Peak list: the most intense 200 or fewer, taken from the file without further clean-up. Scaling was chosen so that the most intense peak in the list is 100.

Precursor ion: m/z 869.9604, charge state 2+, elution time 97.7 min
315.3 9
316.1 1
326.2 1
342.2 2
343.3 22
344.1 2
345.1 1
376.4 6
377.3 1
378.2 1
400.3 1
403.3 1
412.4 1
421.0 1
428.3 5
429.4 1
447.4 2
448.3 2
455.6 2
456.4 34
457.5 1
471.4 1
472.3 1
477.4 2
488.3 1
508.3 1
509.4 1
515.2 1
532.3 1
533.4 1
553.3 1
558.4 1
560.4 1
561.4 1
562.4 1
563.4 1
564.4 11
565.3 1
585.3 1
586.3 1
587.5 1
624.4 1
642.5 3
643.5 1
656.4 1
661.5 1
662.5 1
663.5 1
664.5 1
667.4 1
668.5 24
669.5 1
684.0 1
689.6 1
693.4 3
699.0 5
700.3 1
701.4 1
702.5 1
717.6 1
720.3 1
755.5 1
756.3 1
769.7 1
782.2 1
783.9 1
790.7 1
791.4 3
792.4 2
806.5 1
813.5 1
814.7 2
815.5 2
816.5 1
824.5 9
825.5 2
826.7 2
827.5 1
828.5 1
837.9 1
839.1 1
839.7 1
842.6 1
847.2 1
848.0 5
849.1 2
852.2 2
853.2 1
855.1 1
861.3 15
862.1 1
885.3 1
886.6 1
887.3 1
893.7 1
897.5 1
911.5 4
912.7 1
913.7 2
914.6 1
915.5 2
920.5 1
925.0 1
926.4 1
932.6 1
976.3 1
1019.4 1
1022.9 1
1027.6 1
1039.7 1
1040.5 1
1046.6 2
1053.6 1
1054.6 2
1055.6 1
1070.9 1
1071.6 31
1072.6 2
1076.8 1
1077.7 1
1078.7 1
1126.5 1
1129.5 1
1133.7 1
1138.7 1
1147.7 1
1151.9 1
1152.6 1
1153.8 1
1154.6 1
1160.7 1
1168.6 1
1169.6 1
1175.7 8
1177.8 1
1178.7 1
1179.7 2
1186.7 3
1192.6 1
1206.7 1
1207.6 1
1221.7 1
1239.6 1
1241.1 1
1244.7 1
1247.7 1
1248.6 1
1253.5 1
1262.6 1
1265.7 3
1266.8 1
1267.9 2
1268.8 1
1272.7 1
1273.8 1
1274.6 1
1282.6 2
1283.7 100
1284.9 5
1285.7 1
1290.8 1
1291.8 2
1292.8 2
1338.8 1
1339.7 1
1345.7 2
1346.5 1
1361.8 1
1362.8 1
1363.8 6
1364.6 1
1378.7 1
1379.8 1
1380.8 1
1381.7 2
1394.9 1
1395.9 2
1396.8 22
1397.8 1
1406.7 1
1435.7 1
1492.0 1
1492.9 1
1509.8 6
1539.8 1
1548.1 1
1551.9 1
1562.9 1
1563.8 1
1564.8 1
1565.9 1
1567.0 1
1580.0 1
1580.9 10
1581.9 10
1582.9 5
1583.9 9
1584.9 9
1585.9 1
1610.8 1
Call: (tmt)-IIPDC(cam)SMESTK(tmt)
Conf.: high, 99%
Alternative assignments: n/a
Calculated mass: 1737.9047 Da; Error: +0.9 ppm; Explained intensity: 64%; Bonds covered: 10 of 10; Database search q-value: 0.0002; Protein's organism: Homo sapiens; Precursor neutral mass: 1737.906 Da; Residues the ladder does not order: none
Interpreted peaks: 315.3 [a1]; 343.3 [b1]; 376.4 [y1]; 377.3 [y1 M+1]; 428.3 [a2]; 456.4 [b2]; 457.5 [b2 M+1]; 477.4 [y2]; 564.4 [y3]; 565.3 [y3 M+1]; 642.5 [y9^2]; 668.5 [b4]; 669.5 [b4 M+1]; 693.4 [y4]; 699.0 [y10^2]; 824.5 [y5]; 825.5 [y5 M+1]; 861.3 [precursor-H2O^2]; 911.5 [y6]; 912.7 [y6 M+1]; 1071.6 [y7]; 1072.6 [y7 M+1]; 1175.7 [b8]; 1186.7 [y8]; 1265.7 [y9-H2O]; 1266.8 [y9-H2O M+1]; 1283.7 [y9]; 1284.9 [y9 M+1]; 1363.8 [b10]; 1396.8 [y10]; 1397.8 [y10 M+1]

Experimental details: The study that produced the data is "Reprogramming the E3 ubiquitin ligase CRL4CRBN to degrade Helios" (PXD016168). The biological source of the sample is Homo sapiens. Conditions of this sample: run type: fraction series; strain: Jurkat; material: cells; health: T-cell acute lymphoblastic leukemia cell line; time: 4 hours; tmt channels: vehicle (DMSO) x3, ALV1 1 µM, ALV2 1 µM; fraction: 20. Protein digestion was performed with trypsin. Instrument: Orbitrap Fusion Lumos, CID. The fragment scans are low resolution (about ±0.5 m/z).